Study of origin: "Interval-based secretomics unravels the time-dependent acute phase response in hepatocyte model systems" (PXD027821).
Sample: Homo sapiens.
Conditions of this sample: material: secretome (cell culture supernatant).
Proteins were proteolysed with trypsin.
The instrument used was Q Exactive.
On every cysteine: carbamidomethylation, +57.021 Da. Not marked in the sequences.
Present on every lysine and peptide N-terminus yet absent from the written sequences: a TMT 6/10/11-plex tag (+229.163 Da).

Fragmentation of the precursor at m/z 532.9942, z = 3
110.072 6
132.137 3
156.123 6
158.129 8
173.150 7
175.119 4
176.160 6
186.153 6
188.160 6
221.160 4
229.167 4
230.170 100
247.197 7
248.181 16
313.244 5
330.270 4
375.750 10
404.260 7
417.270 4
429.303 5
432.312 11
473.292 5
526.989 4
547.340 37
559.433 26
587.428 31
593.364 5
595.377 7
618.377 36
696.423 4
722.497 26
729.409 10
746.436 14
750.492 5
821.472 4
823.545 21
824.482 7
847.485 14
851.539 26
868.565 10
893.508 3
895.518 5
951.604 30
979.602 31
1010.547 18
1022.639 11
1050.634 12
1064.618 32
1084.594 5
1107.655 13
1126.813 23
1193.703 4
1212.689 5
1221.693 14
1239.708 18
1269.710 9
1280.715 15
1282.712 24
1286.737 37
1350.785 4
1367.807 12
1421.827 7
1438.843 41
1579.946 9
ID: KYTQAGNK (99%)
Mods: only the fixed ones
Elemental formula: C63[13C]12H124N15[15N]3O19
Cleavages seen: 7 of 7
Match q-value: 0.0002
Marked peaks: 230.170 tag ion; 547.340 y3; 618.377 y4; 979.602 b4; 587.428 b1; 951.604 a4; 559.433 a1; 851.539 b3; 722.497 a2; 823.545 a3; 1010.547 y7; 746.436 y5; 847.485 y6; 1221.693 b7; 1107.655 b6; 1050.634 b5; 1022.639 a5; 375.750 b2++; 729.409 y5-NH3; 473.292 y2-NH3; 750.492 b2; 1193.703 a7; 417.270 b3-H2O++; 526.989 prec-H2O+++